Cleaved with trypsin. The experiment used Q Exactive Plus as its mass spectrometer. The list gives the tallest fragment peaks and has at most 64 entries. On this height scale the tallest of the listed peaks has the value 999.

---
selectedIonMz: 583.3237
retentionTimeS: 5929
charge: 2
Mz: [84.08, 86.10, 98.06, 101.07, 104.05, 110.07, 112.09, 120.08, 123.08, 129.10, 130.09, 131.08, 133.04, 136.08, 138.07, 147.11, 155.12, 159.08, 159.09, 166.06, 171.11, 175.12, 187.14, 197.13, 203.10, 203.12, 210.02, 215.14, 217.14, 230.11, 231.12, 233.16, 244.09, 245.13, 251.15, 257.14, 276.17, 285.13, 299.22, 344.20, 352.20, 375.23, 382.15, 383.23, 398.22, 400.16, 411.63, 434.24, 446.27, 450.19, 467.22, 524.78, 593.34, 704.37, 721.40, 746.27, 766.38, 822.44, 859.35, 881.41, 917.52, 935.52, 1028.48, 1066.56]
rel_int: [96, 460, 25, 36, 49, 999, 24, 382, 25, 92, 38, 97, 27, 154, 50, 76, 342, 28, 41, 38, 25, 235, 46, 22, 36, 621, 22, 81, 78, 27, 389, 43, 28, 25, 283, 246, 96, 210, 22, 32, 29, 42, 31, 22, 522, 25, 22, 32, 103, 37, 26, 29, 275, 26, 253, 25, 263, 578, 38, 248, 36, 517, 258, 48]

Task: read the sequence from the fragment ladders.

In neutral form, the 2+ precursor at m/z 583.3237 has a mass of 1164.633 Da.

From a start of water plus a proton (19.018), the y ions read from the C-terminal end:
y1 175.12: +156.10 = R
y2 276.17: +101.05 = T
y3 375.23: +99.06 = V
y4 446.27: +71.04 = A
y5 593.34: +147.07 = F
y6 721.40: +128.06 = Q
y7 822.44: +101.04 = T
y8 935.52: +113.08 = L/I
y9 1066.56: +131.04 = M
Difference between MH+ and the last y ion: 99.08 = V

b ladder as read from the N-terminus, with a proton (1.007) as the base:
b2 231.12: +230.11 = perhaps M + V (order unknown)
b3 344.20: +113.08 = L/I

The peptide matched here is VMLTQFAVTR; its mass is calculated as 1164.633 Da. Telling L from I takes more than these masses.

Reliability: 99%
Labelled peaks: 175.12: y1, 276.17: y2, 375.23: y3, 446.27: y4, 593.34: y5, 721.40: y6, 822.44: y7, 935.52: y8, 1066.56: y9, 231.12: b2, 344.20: b3, 704.37: y6-NH3, 352.20: y6-H2O++, 917.52: y8-H2O, 524.78: y9-H2O++, 203.12: a2, 171.11: AV internal, 187.14: LT-CO internal, 197.13: LT-H2O internal, 215.14: LT internal, 217.14: ML-CO internal, 230.11: TQ internal, 245.13: ML internal, 86.10: Imm-L/I, 101.07: Imm-Q, 104.05: Imm-M, 112.09: Imm-R-NH3, 120.08: Imm-F